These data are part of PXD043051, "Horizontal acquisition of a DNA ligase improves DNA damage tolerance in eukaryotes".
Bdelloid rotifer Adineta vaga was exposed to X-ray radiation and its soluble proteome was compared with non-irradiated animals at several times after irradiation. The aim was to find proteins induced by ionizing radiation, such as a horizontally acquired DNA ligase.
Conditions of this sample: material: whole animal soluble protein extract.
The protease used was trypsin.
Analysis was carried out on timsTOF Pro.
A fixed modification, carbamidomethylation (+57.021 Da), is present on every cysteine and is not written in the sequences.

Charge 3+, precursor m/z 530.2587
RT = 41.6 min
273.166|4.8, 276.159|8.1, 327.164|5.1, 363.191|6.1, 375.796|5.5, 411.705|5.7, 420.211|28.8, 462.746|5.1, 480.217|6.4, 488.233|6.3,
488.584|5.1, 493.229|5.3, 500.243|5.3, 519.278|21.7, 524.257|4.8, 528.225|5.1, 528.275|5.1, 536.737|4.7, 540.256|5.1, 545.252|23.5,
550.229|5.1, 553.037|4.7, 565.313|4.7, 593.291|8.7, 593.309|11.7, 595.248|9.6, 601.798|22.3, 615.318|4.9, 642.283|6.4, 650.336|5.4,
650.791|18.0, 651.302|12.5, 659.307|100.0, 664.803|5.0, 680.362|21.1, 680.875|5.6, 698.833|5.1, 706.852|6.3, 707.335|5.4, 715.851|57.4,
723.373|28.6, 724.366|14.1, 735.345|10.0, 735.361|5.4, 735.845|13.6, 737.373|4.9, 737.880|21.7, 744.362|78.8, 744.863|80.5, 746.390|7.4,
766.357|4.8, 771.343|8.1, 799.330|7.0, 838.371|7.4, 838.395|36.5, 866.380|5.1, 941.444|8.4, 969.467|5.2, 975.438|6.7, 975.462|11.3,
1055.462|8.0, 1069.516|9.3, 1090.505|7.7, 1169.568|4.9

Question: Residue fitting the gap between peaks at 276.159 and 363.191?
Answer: The difference is 87.032, which corresponds to serine (S), residue mass 87.032.

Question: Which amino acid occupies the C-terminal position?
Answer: K, that is, lysine.

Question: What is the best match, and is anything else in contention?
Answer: TGLDLNHDGFVGSEK [99%]

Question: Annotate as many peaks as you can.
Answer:
| m/z | ion |
|---|---|
| 659.307 | y12++ |
| 744.863 | y14++ iso1 |
| 744.362 | y14++ |
| 715.851 | y13++ |
| 838.395 | y8 |
| 420.211 | y4 |
| 723.373 | y7 |
| 545.252 | y10++ |
| 601.798 | y11++ |
| 519.278 | y5 |
| 650.791 | y12-NH3++ |
| 735.845 | y14-NH3++ |
| 975.462 | y9 |
| 593.291 | y11-NH3++ |
| 276.159 | y2 |
| 488.233 | y9++ |
| 706.852 | y13-H2O++ |
| 363.191 | y3 |
| 707.335 | y13-NH3++ |
| 735.361 | y14-H2O++ |
| 1169.568 | b11 |
| 524.257 | precursor-H2O+++ |
| 536.737 | y10-NH3++ |

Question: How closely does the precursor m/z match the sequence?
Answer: Calculated m/z: 530.2582; error: +0.9 ppm.